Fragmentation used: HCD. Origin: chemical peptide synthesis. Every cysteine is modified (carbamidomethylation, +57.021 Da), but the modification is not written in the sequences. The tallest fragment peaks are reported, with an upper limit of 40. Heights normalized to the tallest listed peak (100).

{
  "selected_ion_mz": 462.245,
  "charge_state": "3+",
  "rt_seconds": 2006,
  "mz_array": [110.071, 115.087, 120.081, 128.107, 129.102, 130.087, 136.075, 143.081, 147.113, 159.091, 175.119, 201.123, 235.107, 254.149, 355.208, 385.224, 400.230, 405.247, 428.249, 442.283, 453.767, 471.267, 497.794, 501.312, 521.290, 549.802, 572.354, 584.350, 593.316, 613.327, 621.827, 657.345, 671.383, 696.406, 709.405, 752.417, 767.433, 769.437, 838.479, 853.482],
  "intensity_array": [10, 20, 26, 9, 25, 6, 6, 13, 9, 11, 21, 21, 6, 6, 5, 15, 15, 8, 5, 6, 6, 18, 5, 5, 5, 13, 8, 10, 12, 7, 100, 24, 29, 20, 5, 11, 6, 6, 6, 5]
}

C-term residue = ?
R (arginine).

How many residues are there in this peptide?
It contains 13 residues.

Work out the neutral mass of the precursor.
With 1.00728 as the proton mass, (m/z − 1.00728) × 3 = 1383.713 Da.

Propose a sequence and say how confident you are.
AAGSGWAWRPVAR (confident)

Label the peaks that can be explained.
[(175.12, "y1+"), (428.25, "y7++"), (521.29, "y8++"), (549.80, "y9++"), (593.32, "y10++"), (621.83, "y11++"), (657.35, "y12++"), (143.08, "b2+"), (767.43, "y6-NH3+"), (115.09, "a2+"), (159.09, "immonium W")]

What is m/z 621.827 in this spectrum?
The m/z 621.827 peak is y11++, meaning the last 11 residues (GSGWAWRPVAR), charge 2+.

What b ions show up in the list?
b2.

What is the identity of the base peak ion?
mz=621.827; ion=y11++; description=the last 11 residues (GSGWAWRPVAR), charge 2+